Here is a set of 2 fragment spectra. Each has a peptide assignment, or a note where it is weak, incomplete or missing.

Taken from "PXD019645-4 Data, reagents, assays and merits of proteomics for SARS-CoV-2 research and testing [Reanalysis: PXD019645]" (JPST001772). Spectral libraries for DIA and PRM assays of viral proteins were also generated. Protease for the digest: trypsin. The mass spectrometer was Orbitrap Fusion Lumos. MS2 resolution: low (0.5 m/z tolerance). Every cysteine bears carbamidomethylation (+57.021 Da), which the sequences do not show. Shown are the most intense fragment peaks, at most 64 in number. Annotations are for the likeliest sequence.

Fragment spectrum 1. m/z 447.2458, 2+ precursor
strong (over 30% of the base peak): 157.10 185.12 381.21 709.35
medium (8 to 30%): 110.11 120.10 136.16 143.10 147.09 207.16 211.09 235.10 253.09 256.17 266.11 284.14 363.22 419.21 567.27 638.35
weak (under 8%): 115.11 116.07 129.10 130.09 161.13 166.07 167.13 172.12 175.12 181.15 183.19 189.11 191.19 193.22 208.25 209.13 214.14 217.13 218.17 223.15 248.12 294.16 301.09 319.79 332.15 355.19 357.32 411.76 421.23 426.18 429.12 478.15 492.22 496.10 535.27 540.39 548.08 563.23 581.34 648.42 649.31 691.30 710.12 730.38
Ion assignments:
- y1, 147.09
- y2, 284.14
- y3, 381.21
- y5, 567.27
- y6, 638.35
- y7, 709.35
- b2, 185.12
- b3, 256.17
- y1-H2O, 129.10
- y2-H2O, 266.11
- y3-H2O, 363.22
- y7-H2O, 691.30
- a2, 157.10
- H immonium, 110.11
Proposed peptide: ALAAADPHK
Confidence: 0.99
Chemical formula: C39H64N12O12; Monoisotopic mass: 892.4767 Da; Bonds covered: 6 of 8; Neutral mass: 892.477 Da; Residues whose order the peaks leave open: A1-L2, A5-D6

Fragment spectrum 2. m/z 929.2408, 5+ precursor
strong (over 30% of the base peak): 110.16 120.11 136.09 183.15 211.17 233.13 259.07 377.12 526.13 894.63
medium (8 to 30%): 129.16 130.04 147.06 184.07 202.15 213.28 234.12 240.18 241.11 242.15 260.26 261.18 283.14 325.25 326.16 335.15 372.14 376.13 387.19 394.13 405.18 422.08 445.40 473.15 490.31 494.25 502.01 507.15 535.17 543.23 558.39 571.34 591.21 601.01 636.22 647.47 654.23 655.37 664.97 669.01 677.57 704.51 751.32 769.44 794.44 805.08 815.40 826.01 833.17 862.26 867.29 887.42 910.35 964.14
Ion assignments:
- y1, 147.06
- y5, 591.21
- y6, 704.51
- y15²⁺, 894.63
- b2, 261.18
- b16²⁺, 887.42
- y1-H2O, 129.16
- a2, 233.13
- H immonium, 110.16
- F immonium, 120.11
- Y immonium, 136.09
Proposed peptide: FLSNGYIPIPGQQDKDNFQETMEAMHIM[Oxidation]GFSHEEILSMLK
Confidence: 0.70
Not ruled out: FLSNGYIPIPGQQDKDNFQETM[Oxidation]EAMHIMGFSHEEILSMLK (0.05); FLSNGYIPIPGQQDKDNFQETMEAM[Oxidation]HIMGFSHEEILSMLK (0.05)
Neutral mass: 4641.168 Da